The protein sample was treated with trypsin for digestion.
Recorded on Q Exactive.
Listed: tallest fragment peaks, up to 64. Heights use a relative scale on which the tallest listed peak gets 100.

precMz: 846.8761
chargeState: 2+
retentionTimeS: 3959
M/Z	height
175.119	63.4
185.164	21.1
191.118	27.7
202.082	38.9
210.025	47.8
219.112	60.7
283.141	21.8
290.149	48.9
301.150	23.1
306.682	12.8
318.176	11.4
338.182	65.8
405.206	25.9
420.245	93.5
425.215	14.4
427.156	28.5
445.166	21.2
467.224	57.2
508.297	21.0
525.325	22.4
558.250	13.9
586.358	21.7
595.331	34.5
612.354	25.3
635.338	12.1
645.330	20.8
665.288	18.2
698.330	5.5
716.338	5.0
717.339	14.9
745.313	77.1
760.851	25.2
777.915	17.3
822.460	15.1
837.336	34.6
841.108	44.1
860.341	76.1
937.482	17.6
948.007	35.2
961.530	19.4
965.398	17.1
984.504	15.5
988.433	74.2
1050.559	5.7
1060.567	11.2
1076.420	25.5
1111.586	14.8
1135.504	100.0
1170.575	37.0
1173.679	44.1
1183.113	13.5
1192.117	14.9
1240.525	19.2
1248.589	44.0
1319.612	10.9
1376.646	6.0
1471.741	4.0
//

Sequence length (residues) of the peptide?
It contains 15 residues.

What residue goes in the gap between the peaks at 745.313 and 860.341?
Observed difference: 115.028. Matching residue: aspartate (D). Residue mass: 115.027.

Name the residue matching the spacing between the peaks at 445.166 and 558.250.
Spacing 113.084 -> leucine or isoleucine (L/I), residue mass 113.084.

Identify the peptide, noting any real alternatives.
- GDSGGALFKDYDEYR	0.99

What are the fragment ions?
m/z 175.119: y(1)
m/z 338.182: y(2)
m/z 467.224: y(3)
m/z 745.313: y(5)
m/z 860.341: y(6)
m/z 988.433: y(7)
m/z 1135.504: y(8)
m/z 1248.589: y(9)
m/z 1376.646: y(11)
m/z 717.339: y(12)++
m/z 760.851: y(13)++
m/z 445.166: b(6)
m/z 558.250: b(7)
m/z 427.156: b(6)-H2O
Looks chimeric with: NSVTSRPLEGEVTTLDNISPPRR (3+, m/z 846.78): b(2) 202.082, b(3) 301.150, y(4) 525.325, y(5) 612.354, b(6) 645.330, b(9) 984.504, b(11) 1170.575, b(14) 1471.741